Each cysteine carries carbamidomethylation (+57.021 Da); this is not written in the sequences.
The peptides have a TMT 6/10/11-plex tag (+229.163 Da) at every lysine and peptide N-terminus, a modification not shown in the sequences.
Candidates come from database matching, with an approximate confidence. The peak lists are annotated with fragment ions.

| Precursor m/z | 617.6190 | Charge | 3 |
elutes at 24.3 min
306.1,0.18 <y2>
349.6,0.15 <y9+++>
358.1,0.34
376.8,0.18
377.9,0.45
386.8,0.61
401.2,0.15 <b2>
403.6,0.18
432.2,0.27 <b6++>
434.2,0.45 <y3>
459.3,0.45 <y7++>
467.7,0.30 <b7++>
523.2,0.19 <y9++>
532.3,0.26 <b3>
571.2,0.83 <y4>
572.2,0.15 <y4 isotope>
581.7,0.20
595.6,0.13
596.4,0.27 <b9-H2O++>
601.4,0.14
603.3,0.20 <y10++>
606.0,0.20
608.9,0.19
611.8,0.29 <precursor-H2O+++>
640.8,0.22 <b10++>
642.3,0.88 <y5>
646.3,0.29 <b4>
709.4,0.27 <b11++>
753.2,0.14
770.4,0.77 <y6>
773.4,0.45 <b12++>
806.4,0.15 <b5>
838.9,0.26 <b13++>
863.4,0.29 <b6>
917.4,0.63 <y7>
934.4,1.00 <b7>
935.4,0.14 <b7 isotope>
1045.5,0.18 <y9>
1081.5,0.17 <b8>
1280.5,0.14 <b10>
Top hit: GNMNCGAFQAHQMR (almost certain, 99%)
Monoisotopic mass: 1849.8337 Da
Mass error: +0.8 ppm
Matched intensity: 78%
Bond coverage: 12 of 13
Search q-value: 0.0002
Source protein: E3 ubiquitin-protein ligase TRIM33 (TRIM33, Q9UPN9)
Organism: Homo sapiens
Measured neutral mass: 1849.835 Da
Residues the ladder does not order: G1-N2

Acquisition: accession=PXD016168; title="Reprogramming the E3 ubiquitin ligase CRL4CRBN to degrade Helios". The biological source of the sample is Homo sapiens. Recorded for this sample: run type: fraction series; strain: Jurkat; material: cells; health: T-cell acute lymphoblastic leukemia cell line; time: 4 hours; tmt channels: vehicle (DMSO) x3, ALV1 1 µM, ALV2 1 µM; fraction: 5. Protein digestion was performed with trypsin. The instrument in this experiment was Orbitrap Fusion Lumos; ions were fragmented by CID. Low-resolution MS/MS; allow 0.5 m/z on fragment masses.